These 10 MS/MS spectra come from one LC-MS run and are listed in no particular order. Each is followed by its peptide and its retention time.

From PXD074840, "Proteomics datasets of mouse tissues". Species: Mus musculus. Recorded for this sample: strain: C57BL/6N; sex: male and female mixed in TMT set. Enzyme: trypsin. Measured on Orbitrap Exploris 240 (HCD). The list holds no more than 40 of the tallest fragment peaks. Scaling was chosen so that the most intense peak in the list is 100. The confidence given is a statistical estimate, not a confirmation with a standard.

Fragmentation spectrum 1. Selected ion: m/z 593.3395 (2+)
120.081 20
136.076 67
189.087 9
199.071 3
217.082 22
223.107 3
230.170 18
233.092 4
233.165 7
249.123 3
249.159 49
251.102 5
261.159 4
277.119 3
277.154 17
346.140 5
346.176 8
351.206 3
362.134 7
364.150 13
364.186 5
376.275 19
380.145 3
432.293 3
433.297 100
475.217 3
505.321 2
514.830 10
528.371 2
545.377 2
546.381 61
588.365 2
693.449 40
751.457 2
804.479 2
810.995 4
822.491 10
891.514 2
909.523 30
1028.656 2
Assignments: 376.28 [y(1) +K[TMT6plex]]; 433.30 [y(2) +G]; 546.38 [y(3) +L]; 693.45 [y(4) +F]; 822.49 [y(5) +E]; 909.52 [y(6) +S]; 277.15 [b(2) +LY]; 364.19 [b(3) +S]; 528.37 [y(3)-H2O]; 804.48 [y(5)-H2O]; 891.51 [y(6)-H2O]; 346.18 [b(3)-H2O]; 475.22 [b(4)-H2O]; 249.16 [a(2)]; 189.09 [int. SE-CO]; 199.07 [int. SE-H2O]; 217.08 [int. SE]; 223.11 [int. YS-CO]; 233.09 [int. YS-H2O]; 233.17 [int. FL-CO]; 249.12 [int. EF-CO]; 251.10 [int. YS]; 261.16 [int. FL]; 277.12 [int. EF]; 346.14 [int. SEF-H2O]; 362.13 [int. YSE-H2O]; 364.15 [int. SEF]; 380.15 [int. YSE]; 120.08 [imm. F]; 136.08 [imm. Y]; 230.17 [tag ion]
Best candidate: LYSEFLGK[TMT6plex]
Match confidence: 99%
Recorded at 47.3 min

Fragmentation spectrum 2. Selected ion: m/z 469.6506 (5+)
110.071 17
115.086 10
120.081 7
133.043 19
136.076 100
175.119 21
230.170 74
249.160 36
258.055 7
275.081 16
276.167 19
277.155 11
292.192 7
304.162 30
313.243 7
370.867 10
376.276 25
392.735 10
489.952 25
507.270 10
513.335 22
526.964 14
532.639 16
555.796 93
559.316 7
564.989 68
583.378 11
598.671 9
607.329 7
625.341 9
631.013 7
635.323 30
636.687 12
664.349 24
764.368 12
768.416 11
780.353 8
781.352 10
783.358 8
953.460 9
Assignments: 376.28 [y(1) +K[TMT6plex]]; 513.34 [y(2) +H]; 392.74 [y(4)(2+) +RD]; 507.27 [y(6)(2+) +ND]; 555.80 [y(7)(2+) +P]; 370.87 [y(7)(3+)]; 489.95 [y(8)(3+) +K[TMT6plex]]; 532.64 [y(9)(3+) +Q]; 564.99 [y(10)(3+) +P]; 598.67 [y(11)(3+) +T]; 636.69 [y(12)(3+) +N]; 277.16 [b(2) +YL]; 249.16 [a(2)]; 275.08 [int. C[Carbamidomethyl]N]; 583.38 [int. PQK[TMT6plex]]; 110.07 [imm. H]; 133.04 [imm. C(cam)]; 136.08 [imm. Y]; 230.17 [tag ion]
Best candidate: YLC[Carbamidomethyl]NTPQK[TMT6plex]PNDRDHK[TMT6plex]
Match confidence: 99%
Recorded at 22.2 min

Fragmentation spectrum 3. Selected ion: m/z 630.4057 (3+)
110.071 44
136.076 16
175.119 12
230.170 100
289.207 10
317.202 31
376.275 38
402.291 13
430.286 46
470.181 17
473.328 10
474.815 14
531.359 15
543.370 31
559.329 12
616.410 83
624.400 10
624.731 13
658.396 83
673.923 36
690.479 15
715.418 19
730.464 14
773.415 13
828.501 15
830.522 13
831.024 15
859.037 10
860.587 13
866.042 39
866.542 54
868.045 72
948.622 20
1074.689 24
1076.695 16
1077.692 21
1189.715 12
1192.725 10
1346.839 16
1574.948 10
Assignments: 376.28 [y(1) +K[TMT6plex]]; 948.62 [y(4) +TNK[TMT6plex]]; 474.82 [y(4)(2+)]; 531.36 [y(5)(2+) +L]; 616.41 [y(7)(2+) +GI]; 1346.84 [y(8) +N[Deamidated]]; 673.92 [y(8)(2+)]; 730.46 [y(9)(2+) +I]; 317.20 [b(1) +[TMT6plex]-S]; 430.29 [b(2) +L]; 543.37 [b(3) +I]; 658.40 [b(4) +N[Deamidated]]; 715.42 [b(5) +G]; 828.50 [b(6) +I]; 289.21 [a(1)]; 402.29 [a(2)]; 624.40 [precursor-H2O(3+)]; 624.73 [precursor-NH3(3+)]; 230.17 [tag ion]
Best candidate: [TMT6plex]-SLIN[Deamidated]GILTNK[TMT6plex]K[TMT6plex]
Match confidence: 99%
Recorded at 53.0 min

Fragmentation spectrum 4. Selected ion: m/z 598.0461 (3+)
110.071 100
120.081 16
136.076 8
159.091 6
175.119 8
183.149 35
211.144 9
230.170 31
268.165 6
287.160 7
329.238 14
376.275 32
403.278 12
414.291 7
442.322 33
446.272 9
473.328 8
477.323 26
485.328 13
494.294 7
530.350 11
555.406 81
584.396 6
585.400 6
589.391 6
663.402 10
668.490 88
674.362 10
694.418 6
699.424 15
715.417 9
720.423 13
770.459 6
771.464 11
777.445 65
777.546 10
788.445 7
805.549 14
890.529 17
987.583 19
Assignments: 376.28 [y(1) +K[TMT6plex]]; 477.32 [y(2) +T]; 663.40 [y(3) +W]; 720.42 [y(4) +G]; 777.45 [y(5) +G]; 890.53 [y(6) +L]; 987.58 [y(7) +P]; 494.29 [y(7)(2+)]; 329.24 [b(1) +[TMT6plex]-V]; 442.32 [b(2) +L]; 555.41 [b(3) +L]; 668.49 [b(4) +L]; 805.55 [b(5) +H]; 403.28 [b(5)(2+)]; 183.15 [int. PL-CO]; 211.14 [int. PL]; 268.17 [int. PLG]; 110.07 [imm. H]; 159.09 [imm. W]; 230.17 [tag ion]
Best candidate: [TMT6plex]-VLLLHPLGGWTK[TMT6plex]
Match confidence: 99%
Recorded at 65.4 min

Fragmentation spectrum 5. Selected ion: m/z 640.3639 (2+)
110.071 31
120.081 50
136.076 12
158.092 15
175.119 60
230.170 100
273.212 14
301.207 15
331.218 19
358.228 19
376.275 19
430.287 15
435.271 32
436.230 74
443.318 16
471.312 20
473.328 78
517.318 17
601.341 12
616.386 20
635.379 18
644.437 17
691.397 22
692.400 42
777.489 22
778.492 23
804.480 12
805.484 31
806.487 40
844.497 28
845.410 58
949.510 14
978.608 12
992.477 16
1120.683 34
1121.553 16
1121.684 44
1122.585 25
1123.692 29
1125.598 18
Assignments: 175.12 [y(1) +R]; 436.23 [y(4) +GGF]; 949.51 [y(9)]; 331.22 [b(1) +[TMT6plex]-T]; 430.29 [b(2) +V]; 517.32 [b(3) +S]; 616.39 [b(4) +V]; 844.50 [b(6) +LN[Deamidated]]; 158.09 [y(1)-NH3]; 120.08 [imm. F]; 230.17 [tag ion]
Best candidate: [TMT6plex]-TVSVLN[Deamidated]GGFR
Match confidence: 99%
Recorded at 48.3 min

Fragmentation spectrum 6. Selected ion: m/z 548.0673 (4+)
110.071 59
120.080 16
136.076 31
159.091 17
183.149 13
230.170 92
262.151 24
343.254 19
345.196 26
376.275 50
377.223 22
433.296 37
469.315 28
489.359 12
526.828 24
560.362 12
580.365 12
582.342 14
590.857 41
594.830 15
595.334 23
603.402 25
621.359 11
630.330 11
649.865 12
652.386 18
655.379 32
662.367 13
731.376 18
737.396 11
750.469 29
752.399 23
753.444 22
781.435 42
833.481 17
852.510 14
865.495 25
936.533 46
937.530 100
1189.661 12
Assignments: 376.28 [y(1) +K[TMT6plex]]; 433.30 [y(2) +G]; 580.37 [y(3) +F]; 469.32 [y(4)(2+) +K[TMT6plex]]; 526.83 [y(5)(2+) +D]; 590.86 [y(6)(2+) +Q]; 655.38 [y(7)(2+) +E]; 781.44 [b(6)]; 582.34 [y(6)-NH3(2+)]; 753.44 [a(6)]; 120.08 [imm. F]; 159.09 [imm. W]; 230.17 [tag ion]
Best candidate: IVREPWVEQDK[TMT6plex]FGK[TMT6plex]
Match confidence: 99%
Recorded at 43.5 min

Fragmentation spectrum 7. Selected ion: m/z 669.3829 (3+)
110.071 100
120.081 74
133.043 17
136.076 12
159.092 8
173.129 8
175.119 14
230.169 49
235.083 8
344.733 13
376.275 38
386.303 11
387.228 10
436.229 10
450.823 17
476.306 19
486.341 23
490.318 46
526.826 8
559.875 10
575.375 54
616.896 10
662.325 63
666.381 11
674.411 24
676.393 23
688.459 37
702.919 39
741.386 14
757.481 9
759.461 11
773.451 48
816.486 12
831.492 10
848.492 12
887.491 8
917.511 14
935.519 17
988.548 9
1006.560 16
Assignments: 376.28 [y(1) +K[TMT6plex]]; 490.32 [y(2) +N]; 676.39 [y(3) +W]; 773.45 [y(4) +P]; 387.23 [y(4)(2+)]; 887.49 [y(5) +N]; 476.31 [b(2) +[TMT6plex]-VF]; 575.38 [b(3) +V]; 688.46 [b(4) +L]; 848.49 [b(5) +C[Carbamidomethyl]]; 935.52 [b(6) +S]; 1006.56 [b(7) +A]; 917.51 [b(6)-H2O]; 988.55 [b(7)-H2O]; 120.08 [imm. F]; 133.04 [imm. C(cam)]; 159.09 [imm. W]; 230.17 [tag ion]
Best candidate: [TMT6plex]-VFVLC[Carbamidomethyl]SALNPWNK[TMT6plex]
Match confidence: 99%
Recorded at 75.4 min

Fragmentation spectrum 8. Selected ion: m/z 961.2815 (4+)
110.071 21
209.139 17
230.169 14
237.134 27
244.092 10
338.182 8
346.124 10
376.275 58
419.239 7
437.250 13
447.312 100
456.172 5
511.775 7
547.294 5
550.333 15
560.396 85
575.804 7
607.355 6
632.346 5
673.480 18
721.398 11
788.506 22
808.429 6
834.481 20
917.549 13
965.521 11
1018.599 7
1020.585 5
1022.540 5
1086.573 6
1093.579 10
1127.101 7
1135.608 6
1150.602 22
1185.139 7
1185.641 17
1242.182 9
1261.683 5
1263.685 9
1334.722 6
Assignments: 376.28 [y(1) +K[TMT6plex]]; 447.31 [y(2) +A]; 560.40 [y(3) +L]; 673.48 [y(4) +I]; 788.51 [y(5) +D]; 917.55 [y(6) +E]; 1018.60 [y(7) +T]; 1261.68 [y(9) +DQ]; 237.13 [b(2) +HV]; 338.18 [b(3) +T]; 437.25 [b(4) +V]; 550.33 [b(5) +I]; 607.36 [b(6) +G]; 721.40 [b(8) +GG]; 834.48 [b(9) +L]; 965.52 [b(10) +M]; 1022.54 [b(11) +G]; 511.78 [b(11)(2+)]; 1093.58 [b(12) +A]; 547.29 [b(12)(2+)]; 1150.60 [b(13) +G]; 575.80 [b(13)(2+)]; 1263.69 [b(14) +I]; 632.35 [b(14)(2+)]; 1334.72 [b(15) +A]; 1135.61 [b(25)(2+)]; 1185.14 [b(26)(2+) +V]; 419.24 [b(4)-H2O]; 808.43 [b(18)-NH3(2+)]; 1127.10 [b(25)-NH3(2+)]; 209.14 [a(2)]; 244.09 [int. DQ]; 346.12 [int. TED]; 110.07 [imm. H]; 230.17 [tag ion]; 1185.64 [b(26)(2+) M+1]
Best candidate: HVTVIGGGLMGAGIAQVAAATGHTVVLVDQTEDILAK[TMT6plex]
Match confidence: 99%
Recorded at 86.1 min

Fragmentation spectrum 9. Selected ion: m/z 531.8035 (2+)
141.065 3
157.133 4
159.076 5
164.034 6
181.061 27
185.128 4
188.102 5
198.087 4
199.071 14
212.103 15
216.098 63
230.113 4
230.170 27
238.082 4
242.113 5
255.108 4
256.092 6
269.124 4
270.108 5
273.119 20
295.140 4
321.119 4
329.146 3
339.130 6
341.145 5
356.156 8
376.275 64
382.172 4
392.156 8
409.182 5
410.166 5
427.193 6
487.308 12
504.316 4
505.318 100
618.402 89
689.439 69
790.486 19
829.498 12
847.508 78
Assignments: 376.28 [y(1) +K[TMT6plex]]; 505.32 [y(2) +E]; 618.40 [y(3) +L]; 689.44 [y(4) +A]; 790.49 [y(5) +T]; 847.51 [y(6) +G]; 216.10 [b(2) +SQ]; 273.12 [b(3) +G]; 487.31 [y(2)-H2O]; 829.50 [y(6)-H2O]; 198.09 [b(2)-H2O]; 199.07 [b(2)-NH3]; 255.11 [b(3)-H2O]; 256.09 [b(3)-NH3]; 356.16 [b(4)-H2O]; 427.19 [b(5)-H2O]; 188.10 [a(2)]; 141.07 [int. GT-H2O]; 157.13 [int. AL-CO]; 159.08 [int. GT]; 185.13 [int. AL]; 212.10 [int. GTA-H2O]; 230.11 [int. GTA]; 230.17 [tag ion]
Best candidate: SQGTALEK[TMT6plex]
Match confidence: 99%
Recorded at 21.7 min

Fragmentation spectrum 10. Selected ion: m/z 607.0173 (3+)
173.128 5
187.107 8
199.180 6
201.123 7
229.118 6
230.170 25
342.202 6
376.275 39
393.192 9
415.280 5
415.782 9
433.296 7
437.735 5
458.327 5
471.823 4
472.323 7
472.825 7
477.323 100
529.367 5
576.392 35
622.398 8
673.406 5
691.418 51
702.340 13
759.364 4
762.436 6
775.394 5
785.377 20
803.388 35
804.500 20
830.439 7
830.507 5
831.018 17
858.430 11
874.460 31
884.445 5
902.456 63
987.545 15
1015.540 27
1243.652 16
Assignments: 376.28 [y(1) +K[TMT6plex]]; 477.32 [y(2) +T]; 576.39 [y(3) +V]; 691.42 [y(4) +D]; 804.50 [y(5) +L]; 702.34 [b(6)]; 803.39 [b(7) +T]; 902.46 [b(8) +V]; 1015.54 [b(9) +I]; 1243.65 [b(11) +LD]; 673.41 [y(4)-H2O]; 785.38 [b(7)-H2O]; 393.19 [b(7)-H2O(2+)]; 884.45 [b(8)-H2O]; 775.39 [a(7)]; 874.46 [a(8)]; 987.55 [a(9)]; 173.13 [int. TV-CO]; 201.12 [int. TV]; 229.12 [int. LD]; 342.20 [int. ILD]; 230.17 [tag ion]
Best candidate: TSDRLETVILDVTK[TMT6plex]
Match confidence: 99%
Recorded at 57.3 min